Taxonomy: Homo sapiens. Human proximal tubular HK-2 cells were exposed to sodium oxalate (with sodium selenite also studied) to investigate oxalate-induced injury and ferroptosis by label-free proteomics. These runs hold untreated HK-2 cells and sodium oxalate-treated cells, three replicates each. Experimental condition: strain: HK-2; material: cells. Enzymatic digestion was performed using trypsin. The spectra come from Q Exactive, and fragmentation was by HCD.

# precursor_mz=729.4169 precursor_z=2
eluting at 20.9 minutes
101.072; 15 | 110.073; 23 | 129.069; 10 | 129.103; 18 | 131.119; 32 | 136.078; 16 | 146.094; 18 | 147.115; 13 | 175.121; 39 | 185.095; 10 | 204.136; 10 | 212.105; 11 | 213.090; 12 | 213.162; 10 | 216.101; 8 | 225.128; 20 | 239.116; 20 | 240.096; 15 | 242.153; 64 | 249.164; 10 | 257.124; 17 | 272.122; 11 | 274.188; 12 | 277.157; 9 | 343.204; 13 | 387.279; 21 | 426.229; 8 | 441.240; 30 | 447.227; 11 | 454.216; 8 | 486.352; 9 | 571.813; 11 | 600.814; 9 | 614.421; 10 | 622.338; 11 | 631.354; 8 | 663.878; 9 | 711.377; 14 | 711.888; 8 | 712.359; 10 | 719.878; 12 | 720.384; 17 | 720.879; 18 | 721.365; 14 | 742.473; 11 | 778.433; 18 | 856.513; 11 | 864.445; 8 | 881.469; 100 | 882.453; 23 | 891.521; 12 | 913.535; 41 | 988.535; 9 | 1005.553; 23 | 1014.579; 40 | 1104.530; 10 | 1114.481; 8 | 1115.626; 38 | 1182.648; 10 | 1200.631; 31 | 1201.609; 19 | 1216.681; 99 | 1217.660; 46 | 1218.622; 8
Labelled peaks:
* 101.072 = immonium Q
* 175.121 = y1
* 225.128 = b2-NH3
* 242.153 = b2
* 274.188 = y2
* 343.204 = b3
* 387.279 = y3
* 486.352 = y4
* 663.878 = y12-H2O^2+
* 742.473 = y6
* 856.513 = y7
* 913.535 = y8
* 1014.579 = y9
* 1115.626 = y10
* 1216.681 = y11
Best hit: IQTTTGNQQVLVR
P(correct): 0.99
Molecular formula: C61H108N20O21; Error: +13.3 ppm; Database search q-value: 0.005; Organism: Homo sapiens; Neutral mass: 1456.819 Da; Specificity: one end was not made by the enzyme